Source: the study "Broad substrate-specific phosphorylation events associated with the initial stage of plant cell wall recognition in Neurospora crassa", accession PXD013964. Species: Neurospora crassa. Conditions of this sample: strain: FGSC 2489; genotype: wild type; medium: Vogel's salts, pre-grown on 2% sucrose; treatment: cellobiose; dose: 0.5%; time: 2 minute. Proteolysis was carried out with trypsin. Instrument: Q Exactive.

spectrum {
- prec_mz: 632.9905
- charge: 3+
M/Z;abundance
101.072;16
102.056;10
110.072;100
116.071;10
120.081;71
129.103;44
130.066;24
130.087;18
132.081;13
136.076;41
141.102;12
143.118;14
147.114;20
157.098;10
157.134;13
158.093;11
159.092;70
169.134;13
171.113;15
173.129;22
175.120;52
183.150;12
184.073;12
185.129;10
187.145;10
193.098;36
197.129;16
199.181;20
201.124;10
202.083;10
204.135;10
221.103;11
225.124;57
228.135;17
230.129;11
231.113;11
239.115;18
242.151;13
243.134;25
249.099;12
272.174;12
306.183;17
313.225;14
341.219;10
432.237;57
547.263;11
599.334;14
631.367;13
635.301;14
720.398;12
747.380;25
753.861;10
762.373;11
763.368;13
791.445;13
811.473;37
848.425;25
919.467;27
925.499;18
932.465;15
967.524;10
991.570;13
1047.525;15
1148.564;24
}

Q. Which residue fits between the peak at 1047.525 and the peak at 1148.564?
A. For a gap of 101.039, the match is threonine (T), with residue mass 101.048.

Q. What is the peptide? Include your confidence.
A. [Acetyl]-SIIQQHTQATLSDAWR (secure)

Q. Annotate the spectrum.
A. 101.072 = Q immonium, 102.056 = a_1, 110.072 = H immonium, 158.093 = y_1-NH3, 159.092 = W immonium, 175.120 = y_1, 225.124 = b_2-H2O, 243.134 = b_2, 432.237 = y_3, 547.263 = y_4, 747.380 = y_6, 762.373 = y_13-H2O^2, 848.425 = y_7, 919.467 = y_8, 1047.525 = y_9, 1148.564 = y_10

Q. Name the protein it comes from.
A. Actin-related protein 2/3 complex subunit 5 (NCU03438, Q1K5B4), residues 2 to 17.

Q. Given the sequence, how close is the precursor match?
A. The error is +0.4 ppm, given a calculated m/z of 632.9903.

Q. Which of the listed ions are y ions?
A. y1, y3, y4, y6, y7, y8, y9 and y10.